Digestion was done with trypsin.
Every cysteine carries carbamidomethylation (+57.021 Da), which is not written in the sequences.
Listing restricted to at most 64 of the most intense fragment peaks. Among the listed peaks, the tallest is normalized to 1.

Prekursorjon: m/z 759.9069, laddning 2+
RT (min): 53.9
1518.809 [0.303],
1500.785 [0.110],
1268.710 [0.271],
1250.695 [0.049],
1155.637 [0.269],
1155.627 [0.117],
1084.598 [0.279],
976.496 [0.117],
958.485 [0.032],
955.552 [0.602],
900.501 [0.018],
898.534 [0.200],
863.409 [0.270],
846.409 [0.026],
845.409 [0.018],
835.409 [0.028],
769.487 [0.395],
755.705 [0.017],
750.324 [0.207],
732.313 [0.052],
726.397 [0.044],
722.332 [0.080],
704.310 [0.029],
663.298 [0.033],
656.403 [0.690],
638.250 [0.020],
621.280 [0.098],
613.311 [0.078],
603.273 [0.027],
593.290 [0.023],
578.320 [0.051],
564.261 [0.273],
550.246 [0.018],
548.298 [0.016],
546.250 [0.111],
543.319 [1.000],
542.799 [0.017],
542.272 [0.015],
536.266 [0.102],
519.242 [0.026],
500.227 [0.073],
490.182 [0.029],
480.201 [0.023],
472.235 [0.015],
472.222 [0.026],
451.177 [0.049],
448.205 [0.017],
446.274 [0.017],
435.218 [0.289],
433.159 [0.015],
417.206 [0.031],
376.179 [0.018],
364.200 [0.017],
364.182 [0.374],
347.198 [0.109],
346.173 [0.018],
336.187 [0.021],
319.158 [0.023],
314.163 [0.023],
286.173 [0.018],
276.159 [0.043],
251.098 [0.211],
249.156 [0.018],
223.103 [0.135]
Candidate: unidentified
Precursor neutral mass: 1517.799 Da